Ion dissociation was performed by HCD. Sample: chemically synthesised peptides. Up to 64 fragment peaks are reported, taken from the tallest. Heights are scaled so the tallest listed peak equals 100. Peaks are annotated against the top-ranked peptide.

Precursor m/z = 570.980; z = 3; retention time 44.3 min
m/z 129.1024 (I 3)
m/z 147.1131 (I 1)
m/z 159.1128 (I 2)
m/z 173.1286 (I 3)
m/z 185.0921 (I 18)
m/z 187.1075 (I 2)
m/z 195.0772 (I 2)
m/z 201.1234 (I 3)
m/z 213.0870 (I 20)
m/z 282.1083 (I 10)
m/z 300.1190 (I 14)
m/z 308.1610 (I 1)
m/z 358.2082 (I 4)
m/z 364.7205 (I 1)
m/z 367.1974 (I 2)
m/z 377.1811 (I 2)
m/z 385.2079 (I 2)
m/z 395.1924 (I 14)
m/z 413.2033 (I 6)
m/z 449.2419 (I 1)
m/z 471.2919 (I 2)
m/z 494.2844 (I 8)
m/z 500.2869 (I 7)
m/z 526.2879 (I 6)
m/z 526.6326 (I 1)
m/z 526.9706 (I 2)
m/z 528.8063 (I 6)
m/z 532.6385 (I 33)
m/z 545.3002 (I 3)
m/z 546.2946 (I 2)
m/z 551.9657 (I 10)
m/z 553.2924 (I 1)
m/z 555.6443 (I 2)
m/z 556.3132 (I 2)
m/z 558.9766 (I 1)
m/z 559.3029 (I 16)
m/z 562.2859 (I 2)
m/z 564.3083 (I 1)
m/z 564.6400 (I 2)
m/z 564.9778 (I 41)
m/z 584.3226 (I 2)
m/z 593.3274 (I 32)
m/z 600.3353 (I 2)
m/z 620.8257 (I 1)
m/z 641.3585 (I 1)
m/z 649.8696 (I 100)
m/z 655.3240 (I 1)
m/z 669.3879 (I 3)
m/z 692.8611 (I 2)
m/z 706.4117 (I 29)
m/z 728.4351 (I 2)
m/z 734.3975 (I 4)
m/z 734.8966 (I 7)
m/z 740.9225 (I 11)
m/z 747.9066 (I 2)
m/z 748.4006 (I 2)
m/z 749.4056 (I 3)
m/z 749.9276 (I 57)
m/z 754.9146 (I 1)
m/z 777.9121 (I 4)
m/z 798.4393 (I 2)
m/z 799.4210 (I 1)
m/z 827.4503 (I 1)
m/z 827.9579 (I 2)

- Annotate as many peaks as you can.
  y1-H2O 129.1024
y1 147.1131
int(SL-CO) 173.1286
a2 185.0921
b2-H2O 195.0772
int(SL) 201.1234
b2 213.0870
b3-H2O 282.1083
b3 300.1190
y3 358.2082
y6^2 364.7205
a4 385.2079
b4-H2O 395.1924
b4 413.2033
y4 471.2919
y13^3 500.2869
b5 526.2879
y9^2 528.8063
y14^3 532.6385
p-H2O^3 564.9778
y10-H2O^2 584.3226
y10^2 593.3274
y5 600.3353
b11^2 620.8257
y11-NH3^2 641.3585
y11^2 649.8696
b6 655.3240
y12^2 706.4117
y6 728.4351
y13-H2O^2 740.9225
y13^2 749.9276

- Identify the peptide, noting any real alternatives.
  #1 DPSLLENTLKELPNK | 99%